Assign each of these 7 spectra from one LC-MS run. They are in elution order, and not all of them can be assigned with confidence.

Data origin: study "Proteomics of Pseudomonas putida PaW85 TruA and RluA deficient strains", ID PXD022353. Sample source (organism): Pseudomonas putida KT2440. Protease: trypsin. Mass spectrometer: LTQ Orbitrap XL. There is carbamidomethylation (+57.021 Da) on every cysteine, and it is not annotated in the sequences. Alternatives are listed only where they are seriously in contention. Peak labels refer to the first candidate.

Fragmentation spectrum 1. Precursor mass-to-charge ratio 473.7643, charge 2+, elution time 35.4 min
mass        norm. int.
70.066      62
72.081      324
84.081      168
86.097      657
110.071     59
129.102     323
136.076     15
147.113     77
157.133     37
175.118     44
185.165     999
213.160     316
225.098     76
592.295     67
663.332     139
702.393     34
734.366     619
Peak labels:
147.113  y1
592.295  y6
663.332  y7
734.366  y8
213.160  b2
129.102  y1-H2O
185.165  a2
72.081  immonium V
84.081  immonium K-NH3
86.097  immonium L/I
Rank 1: VIAAASSAEK, 65% / VLAAASSAEK, 25%
The sequence fits with Ile and with Leu.
Observed mass: 945.514 Da

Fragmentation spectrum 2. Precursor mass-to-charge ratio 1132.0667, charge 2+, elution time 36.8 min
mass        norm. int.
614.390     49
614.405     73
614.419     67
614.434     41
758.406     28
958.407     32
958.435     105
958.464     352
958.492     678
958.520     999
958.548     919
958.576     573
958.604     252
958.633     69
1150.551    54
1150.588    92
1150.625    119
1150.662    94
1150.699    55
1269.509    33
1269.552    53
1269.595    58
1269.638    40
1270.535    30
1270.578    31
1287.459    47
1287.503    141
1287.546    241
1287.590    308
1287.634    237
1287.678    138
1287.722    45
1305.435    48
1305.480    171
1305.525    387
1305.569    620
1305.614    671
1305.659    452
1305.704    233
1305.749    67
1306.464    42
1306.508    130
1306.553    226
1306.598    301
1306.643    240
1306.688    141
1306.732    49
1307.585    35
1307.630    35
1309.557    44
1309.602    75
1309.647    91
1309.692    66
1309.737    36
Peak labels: none
Rank 1: unassigned
Observed mass: 2262.119 Da

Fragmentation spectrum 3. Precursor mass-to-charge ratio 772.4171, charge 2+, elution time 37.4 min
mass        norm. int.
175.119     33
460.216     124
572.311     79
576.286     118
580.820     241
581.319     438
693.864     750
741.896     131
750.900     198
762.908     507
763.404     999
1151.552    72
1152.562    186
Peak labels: none
Rank 1: no confident match
Observed mass: 1542.820 Da

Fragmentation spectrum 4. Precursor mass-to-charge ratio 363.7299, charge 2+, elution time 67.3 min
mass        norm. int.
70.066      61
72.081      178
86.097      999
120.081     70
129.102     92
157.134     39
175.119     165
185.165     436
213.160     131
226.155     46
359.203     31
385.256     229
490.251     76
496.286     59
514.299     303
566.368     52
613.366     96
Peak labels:
514.299  y5
613.366  y6
213.160  b2
129.102  y1-H2O
185.165  a2
70.066  immonium P
72.081  immonium V
86.097  immonium L/I
Rank 1: LVAPQAK, 40%
Observed mass: 725.445 Da

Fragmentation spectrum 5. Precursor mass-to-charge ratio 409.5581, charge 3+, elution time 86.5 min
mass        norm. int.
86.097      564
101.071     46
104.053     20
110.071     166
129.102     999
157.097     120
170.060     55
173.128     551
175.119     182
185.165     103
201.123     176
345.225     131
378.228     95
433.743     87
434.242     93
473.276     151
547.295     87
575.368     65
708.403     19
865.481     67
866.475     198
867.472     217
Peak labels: none
Rank 1: no reliable match
Observed mass: 1225.652 Da

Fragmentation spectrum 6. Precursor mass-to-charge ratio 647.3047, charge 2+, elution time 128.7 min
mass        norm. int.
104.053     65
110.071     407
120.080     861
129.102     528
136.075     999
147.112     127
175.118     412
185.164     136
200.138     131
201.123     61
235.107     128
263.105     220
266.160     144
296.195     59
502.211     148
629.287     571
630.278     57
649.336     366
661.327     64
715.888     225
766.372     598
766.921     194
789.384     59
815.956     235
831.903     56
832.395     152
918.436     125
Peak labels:
175.118  y1
661.327  y6
789.384  y7
918.436  y8
263.105  b2
235.107  a2
120.080  immonium F
Rank 1: DFLEQSGLNDR, 80%
Observed mass: 1292.595 Da

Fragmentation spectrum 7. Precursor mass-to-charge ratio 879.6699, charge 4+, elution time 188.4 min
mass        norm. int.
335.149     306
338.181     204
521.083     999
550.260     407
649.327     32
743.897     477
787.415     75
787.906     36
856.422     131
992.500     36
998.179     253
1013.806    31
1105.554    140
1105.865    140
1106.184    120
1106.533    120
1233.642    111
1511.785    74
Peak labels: none
Rank 1: none found
Observed mass: 3514.650 Da